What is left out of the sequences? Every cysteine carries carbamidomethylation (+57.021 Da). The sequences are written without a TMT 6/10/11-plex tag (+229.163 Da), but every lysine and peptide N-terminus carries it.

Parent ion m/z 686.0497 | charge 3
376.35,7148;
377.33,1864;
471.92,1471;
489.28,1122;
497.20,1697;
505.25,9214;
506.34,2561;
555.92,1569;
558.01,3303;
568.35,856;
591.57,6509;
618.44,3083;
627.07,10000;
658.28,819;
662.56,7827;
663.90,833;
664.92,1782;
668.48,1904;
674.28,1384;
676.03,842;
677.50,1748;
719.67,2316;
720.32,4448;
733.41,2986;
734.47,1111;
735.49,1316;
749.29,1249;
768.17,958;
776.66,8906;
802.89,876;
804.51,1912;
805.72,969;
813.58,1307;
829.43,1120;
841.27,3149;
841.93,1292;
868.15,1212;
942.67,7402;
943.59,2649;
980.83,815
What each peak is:
y1+ 376.35
y1+ M+1 377.33
y2+ 505.25
y2+ M+1 506.34
b9++ 555.92
y9++ 558.01
b10++ 591.57
y3+ 618.44
b11++ 627.07
b4+ 658.28
b12++ 662.56
b13++ 720.32
y4+ 733.41
y4+ M+1 734.47
y13++ 735.49
b14++ 776.66
y5+ 804.51
b6+ 829.43
b15++ 841.27
b7+ 942.67
b7+ M+1 943.59
Likeliest peptide: LEN[Deamidated]AGNLPAAAADLEK
Conf.: medium
Other candidates: LENAGN[Deamidated]LPAAAADLEK - very low
The site of the modification is ambiguous.
Species: Paratrimastix pyriformis

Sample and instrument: This sample is of Paratrimastix pyriformis origin. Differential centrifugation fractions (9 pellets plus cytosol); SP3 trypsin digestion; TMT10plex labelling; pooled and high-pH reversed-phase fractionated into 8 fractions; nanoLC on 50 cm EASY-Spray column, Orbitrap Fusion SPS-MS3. Protease for the digest: trypsin. Spectra from Orbitrap Fusion, fragmentation method CID. The fragment scans are low resolution (about ±0.5 m/z).